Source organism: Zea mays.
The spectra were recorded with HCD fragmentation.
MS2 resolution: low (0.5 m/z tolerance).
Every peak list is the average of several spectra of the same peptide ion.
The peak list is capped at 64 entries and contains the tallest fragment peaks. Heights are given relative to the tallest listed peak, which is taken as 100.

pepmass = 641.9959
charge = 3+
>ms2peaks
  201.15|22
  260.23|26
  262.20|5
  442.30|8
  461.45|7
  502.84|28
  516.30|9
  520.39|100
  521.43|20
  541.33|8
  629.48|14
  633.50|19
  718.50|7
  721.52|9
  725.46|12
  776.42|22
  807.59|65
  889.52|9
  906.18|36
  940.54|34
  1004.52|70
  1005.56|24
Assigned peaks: {"y2+ +LK": 260.23, "y4+ +PY": 520.39, "y5+ +L": 633.50, "y7+ +SS": 807.59, "y12++": 718.50, "y15++ +DM[+15.9949]I": 906.18, "b8+": 1004.52, "b8++": 502.84, "a2+": 201.15, "b7+ or b15++": 889.52, "y4+ M+1": 521.43, "b8+ M+1": 1005.56}
Assignment: LDM[+15.9949]IREDDLSSLPYLK, 0.99
Molecular formula: C84H138N20O29S
Monoisotopic mass: 1922.9659 Da
Intensity explained: 77%
Backbone bonds with an ion: 7 of 15
Source protein: Cytochrome P450 71C3 (CYP71C3, P93703)
Location: 369-384